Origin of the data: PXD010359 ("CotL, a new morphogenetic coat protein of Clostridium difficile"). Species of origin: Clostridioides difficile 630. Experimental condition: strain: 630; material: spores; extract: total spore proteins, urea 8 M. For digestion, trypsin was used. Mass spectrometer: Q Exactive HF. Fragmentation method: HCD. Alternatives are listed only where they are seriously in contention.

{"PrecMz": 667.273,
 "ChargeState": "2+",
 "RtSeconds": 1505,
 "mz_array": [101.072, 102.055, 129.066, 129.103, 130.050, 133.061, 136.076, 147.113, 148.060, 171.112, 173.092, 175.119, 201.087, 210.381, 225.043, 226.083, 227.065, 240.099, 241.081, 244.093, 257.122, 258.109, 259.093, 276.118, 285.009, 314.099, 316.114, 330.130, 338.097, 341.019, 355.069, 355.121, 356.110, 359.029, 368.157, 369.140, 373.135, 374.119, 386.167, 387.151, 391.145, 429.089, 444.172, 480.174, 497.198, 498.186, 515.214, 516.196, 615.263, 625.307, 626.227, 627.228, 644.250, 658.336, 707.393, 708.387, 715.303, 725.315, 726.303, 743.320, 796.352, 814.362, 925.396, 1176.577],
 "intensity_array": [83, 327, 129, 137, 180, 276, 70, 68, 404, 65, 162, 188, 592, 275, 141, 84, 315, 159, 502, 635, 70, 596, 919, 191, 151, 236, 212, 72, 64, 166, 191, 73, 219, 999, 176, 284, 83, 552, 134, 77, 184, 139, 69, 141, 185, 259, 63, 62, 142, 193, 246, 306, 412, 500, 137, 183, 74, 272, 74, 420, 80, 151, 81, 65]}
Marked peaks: 148.060: y1 +E, 276.118: y2 +Q, 391.145: y3 +D, 257.122: b3 +QGA, 386.167: b4 +E, 515.214: b5 +E, 644.250: b6 +E, 743.320: b7 +V, 814.362: b8 +A, 130.050: y1-H2O, 258.109: y2-H2O, 259.093: y2-NH3, 373.135: y3-H2O, 374.119: y3-NH3, 240.099: b3-NH3, 368.157: b4-H2O, 369.140: b4-NH3, 497.198: b5-H2O, 498.186: b5-NH3, 627.228: b6-NH3, 725.315: b7-H2O, 796.352: b8-H2O, 925.396: b9-H2O, 101.072: a1, 129.066: internal-GA, 171.112: internal-VA, 173.092: internal-AE-CO, 201.087: internal-AE, 244.093: internal-DQ, 316.114: internal-AED, 330.130: internal-AEE, 387.151: internal-GAEE, 444.172: internal-AEDQ, 102.055: E immonium
Likeliest peptide: QGAEEEVAEDQE (0.99)
Molecular formula: C52H80N14O27
Monoisotopic mass: 1332.5317 Da
Intensity explained: 58%
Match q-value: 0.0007
Source protein: Small ribosomal subunit protein uS2 (rpsB, Q185S8)